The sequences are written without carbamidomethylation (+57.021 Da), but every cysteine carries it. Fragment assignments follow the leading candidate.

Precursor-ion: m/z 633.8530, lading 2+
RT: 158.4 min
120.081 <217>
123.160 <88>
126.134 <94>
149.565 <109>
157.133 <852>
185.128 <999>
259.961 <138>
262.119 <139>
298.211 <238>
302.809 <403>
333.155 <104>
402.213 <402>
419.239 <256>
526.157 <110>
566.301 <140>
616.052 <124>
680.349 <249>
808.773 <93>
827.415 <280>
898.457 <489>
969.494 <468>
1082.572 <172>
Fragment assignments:
ion	m/z
b2	185.128
a2	157.133
y7	898.457
y8	969.494
y3-NH3	402.213
y6	827.415
y3	419.239
y5	680.349
b3	298.211
imm F	120.081
y9	1082.572
y4	566.301
int(FN)	262.119
int(AFN)	333.155
ID: ALLAAFNFPFR
Match confidence: firm, 99%
Modified residues: none
Formula: C63H91N15O13
Theoretical neutral mass: 1265.6921 Da
Error: -0.5 ppm
Explained intensity: 81%
Bond coverage: 7 of 10
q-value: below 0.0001
Taxon: Proteus mirabilis
Measured neutral mass: 1265.691 Da

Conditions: The study's record names Candida albicans and Proteus mirabilis HI4320. Recorded for this sample: strain: HI4320; medium: KBM cell culture medium; treatment: none (unconditioned medium); time: 5 h. Enzymatic digestion was performed using trypsin. The experiment used Q Exactive HF as its mass spectrometer.